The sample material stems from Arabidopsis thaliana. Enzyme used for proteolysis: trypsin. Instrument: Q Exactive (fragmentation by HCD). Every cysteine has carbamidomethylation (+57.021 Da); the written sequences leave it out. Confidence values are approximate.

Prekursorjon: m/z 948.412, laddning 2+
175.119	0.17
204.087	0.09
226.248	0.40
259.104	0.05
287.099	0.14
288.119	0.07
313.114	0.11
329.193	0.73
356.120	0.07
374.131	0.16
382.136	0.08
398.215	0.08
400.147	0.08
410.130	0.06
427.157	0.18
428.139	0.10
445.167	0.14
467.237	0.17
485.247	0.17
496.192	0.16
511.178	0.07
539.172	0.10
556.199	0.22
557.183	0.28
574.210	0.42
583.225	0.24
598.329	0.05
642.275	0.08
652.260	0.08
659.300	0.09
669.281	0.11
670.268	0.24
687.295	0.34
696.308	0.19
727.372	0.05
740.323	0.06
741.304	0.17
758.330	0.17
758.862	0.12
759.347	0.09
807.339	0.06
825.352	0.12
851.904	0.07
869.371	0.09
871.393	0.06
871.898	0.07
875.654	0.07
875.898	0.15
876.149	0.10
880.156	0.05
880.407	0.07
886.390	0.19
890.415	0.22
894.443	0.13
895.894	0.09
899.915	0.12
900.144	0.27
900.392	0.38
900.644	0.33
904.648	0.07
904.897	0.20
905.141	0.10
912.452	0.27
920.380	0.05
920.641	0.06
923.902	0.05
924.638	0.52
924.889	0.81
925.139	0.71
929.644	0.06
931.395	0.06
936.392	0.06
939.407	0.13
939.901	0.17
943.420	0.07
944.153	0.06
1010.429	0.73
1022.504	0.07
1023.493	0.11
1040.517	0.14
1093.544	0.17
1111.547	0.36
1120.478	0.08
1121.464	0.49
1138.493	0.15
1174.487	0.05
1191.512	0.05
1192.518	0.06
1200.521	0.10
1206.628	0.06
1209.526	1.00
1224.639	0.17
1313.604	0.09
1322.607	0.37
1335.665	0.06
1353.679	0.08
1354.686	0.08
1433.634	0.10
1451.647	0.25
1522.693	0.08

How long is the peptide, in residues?
It has 18 residues.

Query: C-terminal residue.
Arginine, R.

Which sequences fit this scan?
DGNSAEIAQGQELSS[Phospho]PGR
Reliability: 99%
Runners-up: none found

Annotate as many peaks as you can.
1209.53	y11+
329.19	y3+
1010.43	y9+
1121.46	y10-NH3+
574.21	b6+
1322.61	y12+
1111.55	y11-H3PO4+
687.30	b7+
557.18	b6-NH3+
912.45	y9-H3PO4+
1451.65	y13+
670.27	b7-NH3+
583.23	y5+
556.20	b6-H2O+
696.31	y6+
886.39	b9+
427.16	b5-H2O+
485.25	y5-H3PO4+
758.33	b8+
939.90	precursor-NH3++
1224.64	y12-H3PO4+
741.30	b8-NH3+
175.12	y1+
496.19	y4+
374.13	b4+
1138.49	y10+
287.10	b3+
1040.52	y10-H3PO4+
445.17	b5+
939.41	precursor-H2O++
825.35	y7+
669.28	b7-H2O+
428.14	b5-NH3+
1200.52	b12+
1433.63	y13-H2O+
1313.60	b13+
659.30	a7+
869.37	b9-NH3+
1120.48	y10-H2O+
398.22	y4-H3PO4+
1522.69	y14+
1354.69	y13-H3PO4+ 13C
1353.68	y13-H3PO4+
356.12	b4-H2O+
943.42	b10+
288.12	SAE internal
807.34	y7-H2O+
936.39	y8-NH3+
1192.52	y11-H2O+ 13C
740.32	b8-H2O+
598.33	y6-H3PO4+
259.10	a3+
1191.51	y11-H2O+
727.37	y7-H3PO4+

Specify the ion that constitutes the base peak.
The ion observed at m/z 1209.526 is y11+. It represents the last 11 residues (AQGQELSSPGR), charge 1+.

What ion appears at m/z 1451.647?
The identity of the m/z 1451.647 peak is y13+: the last 13 residues (EIAQGQELSSPGR), charge 1+.

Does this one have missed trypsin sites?
Zero.

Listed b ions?
b3, b4, b5, b6, b7, b8, b9, b10, b12 and b13.